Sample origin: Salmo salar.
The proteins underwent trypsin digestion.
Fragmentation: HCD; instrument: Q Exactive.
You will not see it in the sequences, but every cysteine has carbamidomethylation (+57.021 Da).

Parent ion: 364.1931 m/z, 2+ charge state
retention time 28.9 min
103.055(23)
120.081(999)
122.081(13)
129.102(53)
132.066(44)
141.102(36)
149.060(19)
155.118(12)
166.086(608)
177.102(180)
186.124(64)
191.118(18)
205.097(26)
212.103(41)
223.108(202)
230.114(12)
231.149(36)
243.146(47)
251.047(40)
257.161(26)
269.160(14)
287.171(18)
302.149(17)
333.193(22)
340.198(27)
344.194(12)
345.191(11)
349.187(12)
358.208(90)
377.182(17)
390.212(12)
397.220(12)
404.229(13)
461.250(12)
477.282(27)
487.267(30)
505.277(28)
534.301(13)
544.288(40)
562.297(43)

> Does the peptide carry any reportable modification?
No, none to report.

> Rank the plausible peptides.
KGTAFGF, 98%

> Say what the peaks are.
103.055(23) ?
120.081(999) imm F
122.081(13) ?
129.102(53) ?
132.066(44) ?
141.102(36) ?
149.060(19) ?
155.118(12) ?
166.086(608) y1
177.102(180) ?
186.124(64) b2
191.118(18) ?
205.097(26) y2-18
212.103(41) internal-GTA-18
223.108(202) y2
230.114(12) internal-GTA
231.149(36) ?
243.146(47) ?
251.047(40) ?
257.161(26) ?
269.160(14) b3-18
287.171(18) b3
302.149(17) ?
333.193(22) ?
340.198(27) b4-18
344.194(12) ?
345.191(11) ?
349.187(12) ?
358.208(90) b4
377.182(17) internal-GTAF
390.212(12) ?
397.220(12) ?
404.229(13) ?
461.250(12) ?
477.282(27) a5
487.267(30) b5-18
505.277(28) b5
534.301(13) a6
544.288(40) b6-18
562.297(43) b6

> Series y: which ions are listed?
y1 and y2.

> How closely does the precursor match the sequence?
The m/z calculates to 364.1923, so the error is +2.2 ppm.

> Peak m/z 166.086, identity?
Peak at m/z 166.086, assigned y1: the last residue (F), charge 1+.